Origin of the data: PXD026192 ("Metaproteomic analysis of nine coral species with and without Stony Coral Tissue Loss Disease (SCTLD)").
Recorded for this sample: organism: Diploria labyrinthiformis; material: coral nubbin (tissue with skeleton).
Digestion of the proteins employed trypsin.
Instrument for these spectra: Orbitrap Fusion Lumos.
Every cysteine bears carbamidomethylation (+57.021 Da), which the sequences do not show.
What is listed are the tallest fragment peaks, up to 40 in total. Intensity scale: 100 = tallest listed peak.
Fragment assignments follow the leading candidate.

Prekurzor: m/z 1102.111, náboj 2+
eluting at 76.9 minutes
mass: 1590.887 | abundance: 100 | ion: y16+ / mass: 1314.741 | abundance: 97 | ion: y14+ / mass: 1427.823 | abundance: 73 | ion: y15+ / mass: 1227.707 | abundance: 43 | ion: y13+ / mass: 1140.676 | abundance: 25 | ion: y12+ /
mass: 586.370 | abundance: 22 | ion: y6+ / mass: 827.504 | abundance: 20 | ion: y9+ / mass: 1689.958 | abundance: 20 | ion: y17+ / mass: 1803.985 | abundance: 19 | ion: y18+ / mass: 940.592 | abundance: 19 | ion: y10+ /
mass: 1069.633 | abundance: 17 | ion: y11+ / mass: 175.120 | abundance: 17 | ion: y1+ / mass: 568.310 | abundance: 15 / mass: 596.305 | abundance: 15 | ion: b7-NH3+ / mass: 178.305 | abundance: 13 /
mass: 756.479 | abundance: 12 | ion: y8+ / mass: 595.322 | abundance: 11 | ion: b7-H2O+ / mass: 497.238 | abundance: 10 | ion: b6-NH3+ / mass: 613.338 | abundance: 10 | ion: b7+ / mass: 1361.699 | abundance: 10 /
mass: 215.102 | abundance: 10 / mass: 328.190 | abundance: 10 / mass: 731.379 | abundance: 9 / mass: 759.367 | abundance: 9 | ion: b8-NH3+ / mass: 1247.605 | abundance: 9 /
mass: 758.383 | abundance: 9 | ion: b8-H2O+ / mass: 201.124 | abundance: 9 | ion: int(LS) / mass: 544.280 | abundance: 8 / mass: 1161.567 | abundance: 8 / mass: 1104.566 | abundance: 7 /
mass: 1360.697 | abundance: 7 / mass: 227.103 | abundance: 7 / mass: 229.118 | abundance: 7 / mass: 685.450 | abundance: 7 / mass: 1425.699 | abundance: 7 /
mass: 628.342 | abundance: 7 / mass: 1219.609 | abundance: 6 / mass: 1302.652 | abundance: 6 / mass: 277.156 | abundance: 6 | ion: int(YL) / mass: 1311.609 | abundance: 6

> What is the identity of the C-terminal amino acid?
Residue: arginine (R).

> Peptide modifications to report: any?
Nope.

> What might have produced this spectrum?
LGTGANVYLSSAELAAVGAILGR, 99%

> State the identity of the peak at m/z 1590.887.
m/z 1590.887 is labelled y16+, which refers to the last 16 residues (YLSSAELAAVGAILGR), charge 1+.

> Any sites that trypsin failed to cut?
None present.

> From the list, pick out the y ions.
y1, y6, y8, y9, y10, y11, y12, y13, y14, y15, y16, y17 and y18.